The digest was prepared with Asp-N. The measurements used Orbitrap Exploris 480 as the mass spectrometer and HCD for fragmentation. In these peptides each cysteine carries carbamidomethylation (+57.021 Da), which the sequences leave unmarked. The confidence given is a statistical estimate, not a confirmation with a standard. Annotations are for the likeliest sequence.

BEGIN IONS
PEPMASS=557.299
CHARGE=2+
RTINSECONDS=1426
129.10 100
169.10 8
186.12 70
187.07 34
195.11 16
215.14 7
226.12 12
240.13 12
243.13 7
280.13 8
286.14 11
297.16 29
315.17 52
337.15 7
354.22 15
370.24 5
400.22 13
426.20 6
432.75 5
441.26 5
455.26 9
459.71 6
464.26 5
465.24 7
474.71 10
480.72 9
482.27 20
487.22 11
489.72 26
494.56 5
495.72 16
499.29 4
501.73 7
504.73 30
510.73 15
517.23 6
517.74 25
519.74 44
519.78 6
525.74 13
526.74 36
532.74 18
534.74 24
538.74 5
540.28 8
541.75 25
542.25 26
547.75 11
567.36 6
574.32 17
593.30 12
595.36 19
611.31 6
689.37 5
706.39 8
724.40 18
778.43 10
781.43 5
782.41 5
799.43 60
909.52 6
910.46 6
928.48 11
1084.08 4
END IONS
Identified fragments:
m/z 169.10: b2-NH3
m/z 186.12: b2
m/z 187.07: y2-H2O
m/z 297.16: b3-H2O
m/z 315.17: b3
m/z 354.22: int. PQK
m/z 370.24: int. KQL
m/z 400.22: y7 2+
m/z 455.26: b8 2+
m/z 482.27: int. PQKQ
m/z 499.29: int. KQLE
m/z 519.78: b9 2+
m/z 540.28: b5
m/z 574.32: y5
m/z 595.36: int. PQKQL
m/z 724.40: int. PQKQLE
m/z 778.43: b7-H2O
m/z 781.43: y7-H2O
m/z 782.41: y7-NH3
m/z 799.43: y7
m/z 909.52: b8
m/z 910.46: y8-H2O
m/z 928.48: y8
First choice: GKEPQKQLEG (very high, 99%)
Chemical formula: C47H80N14O17
Share of listed intensity explained: 41%